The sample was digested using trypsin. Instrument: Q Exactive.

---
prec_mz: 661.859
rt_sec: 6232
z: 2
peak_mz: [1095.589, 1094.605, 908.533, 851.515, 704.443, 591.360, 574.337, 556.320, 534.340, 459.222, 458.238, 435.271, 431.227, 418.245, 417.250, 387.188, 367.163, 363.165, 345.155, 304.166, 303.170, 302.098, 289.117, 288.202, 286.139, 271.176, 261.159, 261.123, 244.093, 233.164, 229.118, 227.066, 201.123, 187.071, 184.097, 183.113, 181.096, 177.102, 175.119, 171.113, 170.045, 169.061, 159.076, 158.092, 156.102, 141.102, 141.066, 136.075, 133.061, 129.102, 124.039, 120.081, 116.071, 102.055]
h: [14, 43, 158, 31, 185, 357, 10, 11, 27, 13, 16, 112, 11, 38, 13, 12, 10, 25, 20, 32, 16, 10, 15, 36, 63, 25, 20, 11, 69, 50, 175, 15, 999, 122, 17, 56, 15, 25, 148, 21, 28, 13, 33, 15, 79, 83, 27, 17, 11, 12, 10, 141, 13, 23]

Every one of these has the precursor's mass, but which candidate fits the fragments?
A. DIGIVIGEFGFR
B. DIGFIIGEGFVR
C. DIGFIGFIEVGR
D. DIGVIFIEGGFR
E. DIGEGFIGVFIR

Option E, DIGEGFIGVFIR. Looking at matched b and y ions, we get 4 for A, 4 for B, 4 for C, 4 for D and 11 for E.

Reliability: high
Annotated peaks:
102.055	imm. E
120.081	imm. F
158.092	y1-NH3
159.076	int. GE-CO
169.061	int. GE-H2O
171.113	int. IG
175.119	y1
187.071	int. GE
201.123	a2
229.118	b2
233.164	int. FI-CO
244.093	int. GEG
261.159	int. FI
271.176	y2-NH3
286.139	b3
288.202	y2
304.166	int. GVF
417.250	int. FIGV
418.245	y3-NH3
435.271	y3
534.340	y4
574.337	y5-NH3
591.360	y5
704.443	y6
851.515	y7
908.533	y8
1094.605	y10